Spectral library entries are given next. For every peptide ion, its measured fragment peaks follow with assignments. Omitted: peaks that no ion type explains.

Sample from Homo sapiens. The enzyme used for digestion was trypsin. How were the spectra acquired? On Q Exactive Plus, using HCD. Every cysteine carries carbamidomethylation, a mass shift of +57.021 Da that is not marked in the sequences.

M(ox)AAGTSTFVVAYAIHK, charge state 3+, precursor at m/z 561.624
110.072 47 H immonium
120.081 100 F immonium
129.102 53 y_1-H2O
130.086 9 y_1-NH3
136.076 17 Y immonium
143.118 6 int VA-CO
147.113 17 y_1
171.113 7 int VA
191.085 11 a_2
219.080 11 b_2
251.150 8 int IH
266.161 14 y_2-H2O
284.172 23 y_2
468.294 7 y_4
618.255 8 b_7-H2O
618.348 11 y_11²⁺
631.358 12 y_5
702.395 21 y_6
801.462 18 y_7
900.531 7 y_8
Chance of being right: 99%